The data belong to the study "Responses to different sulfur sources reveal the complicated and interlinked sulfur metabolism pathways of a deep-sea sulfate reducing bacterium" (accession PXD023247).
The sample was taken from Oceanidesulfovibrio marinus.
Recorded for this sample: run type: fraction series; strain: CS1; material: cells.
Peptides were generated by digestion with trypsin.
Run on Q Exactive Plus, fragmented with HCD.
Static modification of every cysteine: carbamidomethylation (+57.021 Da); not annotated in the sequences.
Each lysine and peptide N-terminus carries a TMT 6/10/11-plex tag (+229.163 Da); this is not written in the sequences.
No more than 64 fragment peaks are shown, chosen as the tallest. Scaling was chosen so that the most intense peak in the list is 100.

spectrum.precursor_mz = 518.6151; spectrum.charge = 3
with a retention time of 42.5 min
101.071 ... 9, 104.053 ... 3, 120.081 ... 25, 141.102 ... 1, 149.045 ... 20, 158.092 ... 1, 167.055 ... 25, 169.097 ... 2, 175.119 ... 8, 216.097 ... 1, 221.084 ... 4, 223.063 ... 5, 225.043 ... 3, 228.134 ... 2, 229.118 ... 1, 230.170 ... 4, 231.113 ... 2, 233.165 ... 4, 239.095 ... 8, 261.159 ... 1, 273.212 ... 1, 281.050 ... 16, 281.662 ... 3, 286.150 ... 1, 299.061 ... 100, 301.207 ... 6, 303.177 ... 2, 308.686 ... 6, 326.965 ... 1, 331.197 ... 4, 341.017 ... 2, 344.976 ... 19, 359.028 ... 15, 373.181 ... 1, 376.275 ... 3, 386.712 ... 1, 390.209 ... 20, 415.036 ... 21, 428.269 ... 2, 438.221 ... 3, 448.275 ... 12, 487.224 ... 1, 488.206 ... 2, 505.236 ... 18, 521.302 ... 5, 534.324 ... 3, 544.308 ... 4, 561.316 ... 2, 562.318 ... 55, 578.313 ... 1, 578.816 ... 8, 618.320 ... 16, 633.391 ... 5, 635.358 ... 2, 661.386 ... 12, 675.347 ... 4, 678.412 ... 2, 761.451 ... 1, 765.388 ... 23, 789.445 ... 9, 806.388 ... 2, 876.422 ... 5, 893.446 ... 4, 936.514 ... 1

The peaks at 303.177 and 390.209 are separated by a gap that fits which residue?
The distance between the peaks is 87.032, which fits the residue mass of serine (S), 87.032.

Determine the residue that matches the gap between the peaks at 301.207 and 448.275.
The difference is 147.068, which corresponds to phenylalanine (F), residue mass 147.068.

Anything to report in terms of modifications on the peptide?
No, nothing to report.

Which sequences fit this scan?
AFNVQFLDSQR
Est. probability: 0.99
Not ruled out: none

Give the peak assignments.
{"y1": 175.119, "y2": 303.177, "y3": 390.209, "y4": 505.236, "y5": 618.320, "y6": 765.388, "y7": 893.446, "b1": 301.207, "b2": 448.275, "b3": 562.318, "b4": 661.386, "b5": 789.445, "b6": 936.514, "y1-NH3": 158.092, "y2-NH3": 286.150, "y3-NH3": 373.181, "y4-H2O": 487.224, "y4-NH3": 488.206, "y7-NH3": 876.422, "y7-H2O++": 438.221, "b3-H2O": 544.308, "a1": 273.212, "a3": 534.324, "a4": 633.391, "a5": 761.451, "int. SQ": 216.097, "int. VQ": 228.134, "int. LD": 229.118, "int. FL-CO": 233.165, "int. FL": 261.159, "imm. Q": 101.071, "imm. F": 120.081, "tag ion": 230.170}

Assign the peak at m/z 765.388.
The ion observed at m/z 765.388 is y6. It represents the last 6 residues (FLDSQR), charge 1+.

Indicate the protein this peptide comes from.
Single-stranded DNA-binding protein (DQK91_13305, A0A6P1ZJ08), residues 102 to 112.